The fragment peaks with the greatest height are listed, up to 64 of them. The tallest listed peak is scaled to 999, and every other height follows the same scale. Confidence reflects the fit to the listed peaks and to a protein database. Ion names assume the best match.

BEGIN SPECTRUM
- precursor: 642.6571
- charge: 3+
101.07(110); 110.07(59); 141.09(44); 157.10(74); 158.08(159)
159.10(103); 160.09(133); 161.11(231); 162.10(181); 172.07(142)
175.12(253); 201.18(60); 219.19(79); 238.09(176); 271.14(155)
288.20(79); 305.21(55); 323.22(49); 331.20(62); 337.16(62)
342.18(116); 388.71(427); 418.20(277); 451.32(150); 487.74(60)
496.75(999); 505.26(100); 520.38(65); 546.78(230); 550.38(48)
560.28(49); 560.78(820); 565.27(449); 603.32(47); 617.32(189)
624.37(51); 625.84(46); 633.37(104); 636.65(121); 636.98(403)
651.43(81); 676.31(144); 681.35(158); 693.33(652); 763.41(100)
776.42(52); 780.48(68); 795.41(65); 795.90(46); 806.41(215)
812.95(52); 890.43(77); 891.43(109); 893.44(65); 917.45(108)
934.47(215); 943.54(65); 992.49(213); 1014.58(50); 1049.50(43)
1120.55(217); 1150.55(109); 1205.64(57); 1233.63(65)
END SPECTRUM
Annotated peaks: y1+ +R = 175.12; y4+ +GGE = 418.20; y5+ +F = 565.27; y6+ +Q = 693.33; y7+ +I = 806.41; y8+ +Q = 934.47; y9+ +D = 1049.50; y10+ +T = 1150.55; b3++ +[iTRAQ8plex]-RAE = 331.20; b4+ +D = 776.42; b4++ = 388.71; b6+ +TD = 992.49; b6++ = 496.75; b7+ +Q = 1120.55; b7++ = 560.78; b8+ +I = 1233.63; b8++ = 617.32; b9++ +Q = 681.35; y6-NH3+ = 676.31; y8-NH3+ = 917.45; b6-H2O++ = 487.74; a8+ = 1205.64; precursor-H2O+++ = 636.65; precursor-NH3+++ = 636.98; imm(Q) = 101.07
Peptide matches:
1) [iTRAQ8plex]-RAEDTDQIQFGGER | 0.99
Theoretical neutral mass: 1924.9546 Da | Explained intensity: 64% | Bonds covered: 9 of 13 | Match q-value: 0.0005 | Protein match: Uncharacterized protein (PHATRDRAFT_49871, B7GC50) | Residues the ladder does not order: R1-E3, G11-E13

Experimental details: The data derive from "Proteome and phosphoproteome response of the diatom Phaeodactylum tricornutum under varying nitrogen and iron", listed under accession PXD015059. This sample is of Phaeodactylum tricornutum origin. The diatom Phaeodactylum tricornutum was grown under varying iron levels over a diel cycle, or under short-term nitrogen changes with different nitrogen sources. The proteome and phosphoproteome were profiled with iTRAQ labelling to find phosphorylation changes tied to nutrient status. Sample conditions: material: cells. Protein cleavage by trypsin. Instrument for these spectra: LTQ Orbitrap Velos.